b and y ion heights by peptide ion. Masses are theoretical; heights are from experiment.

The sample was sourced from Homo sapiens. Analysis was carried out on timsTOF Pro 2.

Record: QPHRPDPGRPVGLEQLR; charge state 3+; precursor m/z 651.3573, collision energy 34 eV
416.26=13 y3
521.27=24 b9^2
611.36=71 y11^2
619.33=45 b11^2
658.39=25 y5
715.41=4 y6
731.36=100 b6
863.98=26 y15^2
911.53=28 y8
912.50=29 y16^2
1407.76=4 b13

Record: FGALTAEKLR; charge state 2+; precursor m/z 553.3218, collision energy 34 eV
205.10=12 b2
276.13=39 b3
288.20=12 y2
416.30=14 y3
490.27=11 b5
545.34=21 y4
616.38=49 y5
717.43=100 y6
830.51=21 y7
901.55=26 y8
931.52=10 b9
958.57=12 y9

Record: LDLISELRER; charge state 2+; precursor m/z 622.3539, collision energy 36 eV
304.16=43 y2
342.20=75 b3
455.29=85 b4
573.35=51 y4
702.39=20 y5
784.45=76 b7
789.42=100 y6
902.51=17 y7
1015.59=46 y8
1069.59=17 b9

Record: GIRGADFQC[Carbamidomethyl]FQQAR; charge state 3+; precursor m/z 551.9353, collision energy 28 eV
374.21=100 y3
423.22=79 b8^2
502.27=38 y4
570.30=81 b6
576.77=55 b10^2
649.34=53 y5
717.37=48 b7
809.37=73 y6
845.43=58 b8
937.43=72 y7
1005.46=54 b9

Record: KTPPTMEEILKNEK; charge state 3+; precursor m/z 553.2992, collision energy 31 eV
372.73=81 y6^2
390.20=85 y3
457.72=83 b8^2
518.29=64 y4
525.30=96 b5
617.82=83 y10^2
631.38=48 y5
656.34=83 b6
666.35=72 y11^2
714.87=100 y12^2
744.46=54 y6
756.39=70 b13^2
765.40=79 y13^2
785.39=39 b7
873.50=81 y7
914.43=93 b8
1002.55=8 y8
1027.51=35 b9
1133.59=67 y9
1140.60=47 b10
1234.63=35 y10

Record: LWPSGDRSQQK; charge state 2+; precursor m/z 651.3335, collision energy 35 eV
300.17=65 b2
646.36=93 y5
761.39=56 y6
905.44=60 y8
1002.50=100 y9
1027.50=62 b9

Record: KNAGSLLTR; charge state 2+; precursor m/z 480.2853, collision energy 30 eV
243.15=24 b2
314.18=22 b3
389.25=11 y3
458.24=32 b5
502.33=25 y4
571.32=26 b6
589.37=3 y5
646.39=23 y6
684.40=19 b7
717.43=100 y7
785.45=26 b8
831.47=92 y8

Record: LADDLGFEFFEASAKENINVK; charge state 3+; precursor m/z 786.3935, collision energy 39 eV
246.18=53 y2
300.16=62 b3
360.22=55 y3
415.18=59 b4
528.27=58 b5
537.30=58 y10^2
587.35=54 y5
601.82=43 y11^2
675.36=37 y12^2
716.39=31 y6
748.89=47 y13^2
813.41=66 y14^2
844.49=21 y7
915.46=70 y16^2
915.53=25 y8
972.00=47 y17^2
1002.56=40 y9
1029.51=73 y18^2
1073.59=27 y10
1087.03=100 y19^2
1122.54=49 y20^2
1202.64=29 y11
1349.71=34 y12

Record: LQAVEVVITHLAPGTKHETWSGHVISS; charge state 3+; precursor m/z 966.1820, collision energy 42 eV
242.15=79 b2
313.19=23 b3
412.26=50 b4
541.30=52 b5
602.36=76 b11^2
620.29=100 y11^2
684.34=44 y12^2
852.52=69 b8
953.57=29 b9
973.47=47 y9
1023.01=47 y19^2
1079.56=53 y20^2
1129.09=31 y21^2
1178.62=64 y22^2
1203.71=33 b11
1243.15=55 y23^2
1246.66=35 b23^2
1274.75=32 b12
1292.68=41 y24^2
1296.19=43 b24^2
1328.20=55 y25^2
1693.83=22 y16

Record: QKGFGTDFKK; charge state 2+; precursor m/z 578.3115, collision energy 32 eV
275.21=85 y2
314.18=58 b3
422.28=75 y3
461.25=59 b4
638.35=97 y5
695.37=78 y6
734.35=63 b7
842.44=44 y7
881.42=34 b8
899.46=87 y8
1009.51=89 b9
1027.56=100 y9